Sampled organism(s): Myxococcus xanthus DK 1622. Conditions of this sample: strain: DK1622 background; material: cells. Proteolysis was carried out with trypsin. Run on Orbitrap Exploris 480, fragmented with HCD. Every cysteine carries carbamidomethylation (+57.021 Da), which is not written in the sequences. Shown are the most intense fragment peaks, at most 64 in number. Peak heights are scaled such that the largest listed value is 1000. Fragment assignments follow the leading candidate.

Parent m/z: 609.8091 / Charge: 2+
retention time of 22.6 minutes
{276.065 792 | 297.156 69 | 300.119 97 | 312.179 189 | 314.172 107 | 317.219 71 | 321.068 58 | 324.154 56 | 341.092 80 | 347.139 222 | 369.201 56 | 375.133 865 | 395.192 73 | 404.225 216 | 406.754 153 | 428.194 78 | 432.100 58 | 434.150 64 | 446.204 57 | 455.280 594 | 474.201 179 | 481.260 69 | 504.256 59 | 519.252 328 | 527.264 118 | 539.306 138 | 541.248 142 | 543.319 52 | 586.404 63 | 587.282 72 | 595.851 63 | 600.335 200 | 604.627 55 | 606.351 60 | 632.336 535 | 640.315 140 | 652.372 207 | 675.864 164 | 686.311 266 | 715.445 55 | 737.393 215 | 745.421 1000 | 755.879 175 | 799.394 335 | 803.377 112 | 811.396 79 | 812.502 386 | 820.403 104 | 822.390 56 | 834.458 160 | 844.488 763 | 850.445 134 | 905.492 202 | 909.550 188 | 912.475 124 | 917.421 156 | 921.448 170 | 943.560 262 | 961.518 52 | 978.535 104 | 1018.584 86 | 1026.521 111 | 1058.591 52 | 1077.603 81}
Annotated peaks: 404.23 y4 | 519.25 y5 | 632.34 y6 | 745.42 y7 | 844.49 y8 | 943.56 y9 | 1058.59 y10 | 276.07 b2 | 375.13 b3 | 474.20 b4 | 587.28 b5 | 347.14 a3 | 446.20 a4 | 314.17 DVV internal
Assignment: CDVVLIDTAGR
Confidence in the match: 50%
Alternatives: CDVVIIDTAGR, probability 50%
These differ only by I and L, which have the same mass.
Measured neutral mass: 1217.604 Da
Looks chimeric with: VPAQMPPEAPPELVAKR (3+, m/z 610.67): 527.26 b5 | 586.40 y5 | 715.45 y6 | 812.50 y7 | 909.55 y8 | 921.45 b9